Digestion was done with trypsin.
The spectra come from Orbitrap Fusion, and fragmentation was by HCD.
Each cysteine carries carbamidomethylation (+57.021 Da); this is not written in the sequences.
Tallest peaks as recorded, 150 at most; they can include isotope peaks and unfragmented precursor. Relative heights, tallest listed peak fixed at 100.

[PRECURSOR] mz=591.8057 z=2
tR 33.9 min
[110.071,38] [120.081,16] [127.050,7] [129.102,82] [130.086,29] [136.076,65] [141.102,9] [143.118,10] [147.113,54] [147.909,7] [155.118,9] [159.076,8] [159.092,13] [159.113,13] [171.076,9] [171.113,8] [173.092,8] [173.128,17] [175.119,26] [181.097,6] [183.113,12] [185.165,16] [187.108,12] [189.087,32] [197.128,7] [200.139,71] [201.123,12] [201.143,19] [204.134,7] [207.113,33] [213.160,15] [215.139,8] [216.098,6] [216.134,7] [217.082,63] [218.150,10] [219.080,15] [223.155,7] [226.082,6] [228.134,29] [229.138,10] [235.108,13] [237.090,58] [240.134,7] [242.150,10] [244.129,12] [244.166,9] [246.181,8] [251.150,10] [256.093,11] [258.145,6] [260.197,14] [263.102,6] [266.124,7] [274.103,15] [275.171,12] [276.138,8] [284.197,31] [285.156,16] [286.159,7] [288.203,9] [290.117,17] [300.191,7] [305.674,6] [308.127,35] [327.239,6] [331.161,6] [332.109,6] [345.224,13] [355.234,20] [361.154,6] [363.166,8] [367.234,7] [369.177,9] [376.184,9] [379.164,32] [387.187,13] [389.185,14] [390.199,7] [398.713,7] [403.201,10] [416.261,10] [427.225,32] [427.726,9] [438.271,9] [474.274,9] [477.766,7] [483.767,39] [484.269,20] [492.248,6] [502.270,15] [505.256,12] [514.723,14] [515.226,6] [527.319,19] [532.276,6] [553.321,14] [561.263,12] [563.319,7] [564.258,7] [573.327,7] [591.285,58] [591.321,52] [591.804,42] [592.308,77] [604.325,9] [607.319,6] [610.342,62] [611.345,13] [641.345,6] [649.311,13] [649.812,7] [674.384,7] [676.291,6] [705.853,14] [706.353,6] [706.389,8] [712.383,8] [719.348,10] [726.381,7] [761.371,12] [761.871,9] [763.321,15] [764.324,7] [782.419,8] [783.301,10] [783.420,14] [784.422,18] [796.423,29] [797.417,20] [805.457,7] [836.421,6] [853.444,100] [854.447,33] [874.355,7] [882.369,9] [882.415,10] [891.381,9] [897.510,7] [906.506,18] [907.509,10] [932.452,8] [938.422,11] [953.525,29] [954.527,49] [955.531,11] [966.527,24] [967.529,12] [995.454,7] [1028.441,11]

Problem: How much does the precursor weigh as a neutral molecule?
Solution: Applying (m/z − 1.00728) × 2 yields 1181.597 Da.

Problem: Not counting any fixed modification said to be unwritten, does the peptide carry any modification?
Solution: No, there is none to report.

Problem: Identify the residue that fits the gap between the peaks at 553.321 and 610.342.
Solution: Subtraction gives 57.021, which matches the residue mass of glycine (G) (57.021).

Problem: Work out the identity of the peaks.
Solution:
- 853.444: y7
- 217.082: b2
- 610.342: y5
- 591.804: parent^2+
- 483.767: y8^2+
- 110.071: Imm-H
- 854.447: y7 M+1
- 189.087: a2
- 427.225: y7^2+
- 796.423: y6
- 175.119: y1
- 966.527: y8
- 484.269: y8^2+ M+1
- 553.321: y4
- 387.187: b4
- 159.092: Imm-W
- 611.345: y5 M+1
- 967.529: y8 M+1
- 416.261: y3
- 369.177: b4-H2O
- 288.203: y2
- 427.726: y7^2+ M+1
- 390.199: y6-NH3^2+
- 398.713: y6^2+
- 836.421: y7-NH3
- 305.674: y5^2+

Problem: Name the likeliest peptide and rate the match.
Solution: SEIGWGHQIR
Estimated confidence: 0.99

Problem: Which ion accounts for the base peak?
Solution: m/z 853.444 is labelled y7, which refers to the last 7 residues (GWGHQIR), charge 1+.

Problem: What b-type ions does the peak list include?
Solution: b2 and b4.

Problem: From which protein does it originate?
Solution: Peptide chain release factor 2 (prfB, A0A2D3WGP3, Sulfurospirillum cavolei), residues 312 to 321 (not unique: other genes encoding it, 1).